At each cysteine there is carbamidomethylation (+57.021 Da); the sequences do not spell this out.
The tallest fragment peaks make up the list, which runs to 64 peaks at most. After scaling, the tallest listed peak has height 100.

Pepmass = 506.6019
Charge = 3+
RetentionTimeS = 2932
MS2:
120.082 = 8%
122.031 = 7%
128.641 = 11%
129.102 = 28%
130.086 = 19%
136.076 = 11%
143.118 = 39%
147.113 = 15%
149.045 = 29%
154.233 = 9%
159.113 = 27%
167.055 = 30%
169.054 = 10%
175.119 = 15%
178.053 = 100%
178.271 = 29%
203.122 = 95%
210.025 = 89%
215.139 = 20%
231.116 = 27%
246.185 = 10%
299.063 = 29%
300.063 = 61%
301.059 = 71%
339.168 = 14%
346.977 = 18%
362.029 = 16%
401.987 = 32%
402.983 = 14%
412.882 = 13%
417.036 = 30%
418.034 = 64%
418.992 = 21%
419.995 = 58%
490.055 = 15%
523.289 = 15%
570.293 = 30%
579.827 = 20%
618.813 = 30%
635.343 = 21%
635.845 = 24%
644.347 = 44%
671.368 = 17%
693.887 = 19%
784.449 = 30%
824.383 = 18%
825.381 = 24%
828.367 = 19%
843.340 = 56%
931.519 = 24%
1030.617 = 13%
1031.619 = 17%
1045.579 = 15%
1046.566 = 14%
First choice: MVEINFLCVHKK
Estimated probability: 0.99
Competing matches: none close
Chemical formula: C68H112N18O17S2 | Theoretical neutral mass: 1516.7894 Da | Precursor mass error: -3.7 ppm | Bond coverage: 8 of 11 | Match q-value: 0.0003
Ions assigned: a2+ = 203.122, y10++ = 644.347, y6+ = 784.449, y1-H2O+ = 129.102, b2+ = 231.116, y10-NH3++ = 635.845, y7+ = 931.519, y10-H2O++ = 635.343, y9++ = 579.827, y11++ = 693.887, y1-NH3+ = 130.086, y5+ = 671.368, y1+ = 147.113, y8++ = 523.289, y8+ = 1045.579, immonium F = 120.082

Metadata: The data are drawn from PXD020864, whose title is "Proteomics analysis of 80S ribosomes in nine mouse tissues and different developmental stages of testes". The analysed material came from Mus musculus. The protease used was trypsin. Which instrument and fragmentation? Orbitrap Fusion Lumos and HCD.